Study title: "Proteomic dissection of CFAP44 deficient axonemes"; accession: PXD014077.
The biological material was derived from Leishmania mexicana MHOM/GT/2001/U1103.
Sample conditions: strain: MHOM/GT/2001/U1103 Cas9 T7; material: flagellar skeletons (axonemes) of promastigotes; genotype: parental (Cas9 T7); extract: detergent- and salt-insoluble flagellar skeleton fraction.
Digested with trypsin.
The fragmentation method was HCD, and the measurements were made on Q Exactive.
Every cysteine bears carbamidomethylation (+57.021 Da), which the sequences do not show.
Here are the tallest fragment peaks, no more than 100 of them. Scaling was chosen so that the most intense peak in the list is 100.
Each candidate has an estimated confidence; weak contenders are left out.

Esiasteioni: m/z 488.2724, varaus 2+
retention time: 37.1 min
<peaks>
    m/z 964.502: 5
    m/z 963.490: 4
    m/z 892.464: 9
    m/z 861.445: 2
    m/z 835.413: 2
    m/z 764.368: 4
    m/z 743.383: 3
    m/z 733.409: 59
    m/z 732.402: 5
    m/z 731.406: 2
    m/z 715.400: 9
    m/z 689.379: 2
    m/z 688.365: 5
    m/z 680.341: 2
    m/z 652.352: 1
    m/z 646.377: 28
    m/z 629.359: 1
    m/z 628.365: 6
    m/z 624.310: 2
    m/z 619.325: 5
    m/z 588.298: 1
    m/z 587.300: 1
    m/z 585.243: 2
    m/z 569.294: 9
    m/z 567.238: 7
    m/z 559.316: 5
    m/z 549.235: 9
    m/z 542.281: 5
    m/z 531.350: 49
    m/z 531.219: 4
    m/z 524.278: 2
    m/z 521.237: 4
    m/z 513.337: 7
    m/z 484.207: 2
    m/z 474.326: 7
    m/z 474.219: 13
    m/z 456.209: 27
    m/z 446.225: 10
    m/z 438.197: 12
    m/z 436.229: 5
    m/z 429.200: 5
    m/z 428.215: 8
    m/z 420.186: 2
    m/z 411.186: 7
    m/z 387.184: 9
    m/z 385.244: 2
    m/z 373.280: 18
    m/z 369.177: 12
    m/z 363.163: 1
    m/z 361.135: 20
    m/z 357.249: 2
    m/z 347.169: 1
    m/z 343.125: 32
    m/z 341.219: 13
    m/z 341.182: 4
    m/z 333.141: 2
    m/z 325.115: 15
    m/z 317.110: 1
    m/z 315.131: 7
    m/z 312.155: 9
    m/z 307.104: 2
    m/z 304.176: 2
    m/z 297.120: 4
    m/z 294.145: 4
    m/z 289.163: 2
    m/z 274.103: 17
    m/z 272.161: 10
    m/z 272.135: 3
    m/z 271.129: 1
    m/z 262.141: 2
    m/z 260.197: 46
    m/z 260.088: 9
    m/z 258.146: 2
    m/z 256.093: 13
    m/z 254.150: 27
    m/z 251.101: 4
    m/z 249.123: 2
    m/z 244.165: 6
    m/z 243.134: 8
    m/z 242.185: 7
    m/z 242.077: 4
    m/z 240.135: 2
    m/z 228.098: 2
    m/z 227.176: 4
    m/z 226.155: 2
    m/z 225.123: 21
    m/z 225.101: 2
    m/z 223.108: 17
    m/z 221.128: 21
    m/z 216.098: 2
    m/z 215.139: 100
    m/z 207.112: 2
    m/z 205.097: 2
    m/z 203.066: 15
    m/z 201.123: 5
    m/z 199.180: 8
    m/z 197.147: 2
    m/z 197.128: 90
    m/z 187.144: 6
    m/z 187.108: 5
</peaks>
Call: ELSDGTLLK (99%)
Theoretical neutral mass: 974.5284 Da
Share of listed intensity explained: 49%
Bond coverage: 6 of 8
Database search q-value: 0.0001
Residues the ladder does not order: E1-L2, L8-K9
Matched peaks:
215.139  a2
225.123  b2-18
242.077  internal SDG-18
242.185  y2-18
243.134  b2
254.150  internal GTL-18
256.093  internal DGT-18
260.088  internal SDG
260.197  y2
272.161  internal GTL
274.103  internal DGT
312.155  b3-18
361.135  internal SDGT
373.280  y3
385.244  internal GTLL
387.184  internal DGTL
474.326  y4
484.207  b5-18
513.337  y5-18
531.350  y5
628.365  y6-18
646.377  y6
715.400  y7-18
733.409  y7